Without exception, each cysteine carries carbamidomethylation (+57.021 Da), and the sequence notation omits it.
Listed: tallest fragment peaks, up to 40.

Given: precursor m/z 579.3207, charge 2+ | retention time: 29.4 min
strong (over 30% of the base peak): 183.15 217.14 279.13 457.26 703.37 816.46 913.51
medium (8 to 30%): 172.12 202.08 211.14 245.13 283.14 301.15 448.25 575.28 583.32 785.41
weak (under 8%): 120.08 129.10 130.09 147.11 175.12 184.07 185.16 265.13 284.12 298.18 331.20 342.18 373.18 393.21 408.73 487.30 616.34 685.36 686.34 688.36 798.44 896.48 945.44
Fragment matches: y1 +K (147.11) | y3 +PS (331.20) | y4 +R (487.30) | y5 +E (616.34) | y6 +S (703.37) | y7 +L (816.46) | y7^2+ (408.73) | y8 +P (913.51) | y8^2+ (457.26) | b2 +ML (245.13) | b3 +P (342.18) | y1-H2O (129.10) | y1-NH3 (130.09) | y6-H2O (685.36) | y6-NH3 (686.34) | y7-H2O (798.44) | y8-NH3 (896.48) | y8-H2O^2+ (448.25) | a2 (217.14) | LP-CO internal (183.15) | LP internal (211.14) | PLS internal (298.18) | SER internal (373.18) | PLSER internal (583.32)
Best candidate: MLPLSERPSK 0.99
Calculated monoisotopic mass: 1156.6274 Da; Mass error: -0.5 ppm; Source protein: Interferon regulatory factor 2 (IRF2, P14316); Order not fixed by the main ion series: M1-L2, P8-S9

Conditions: Species: Homo sapiens. Sample conditions: clinical group: histologically normal; time: adult; material: B cells; extract: basic reversed-phase peptide fractionation; method: basic reversed-phase fractionation, LTQ Orbitrap Elite; fraction: 13. Enzyme: trypsin. Fragmentation type: HCD.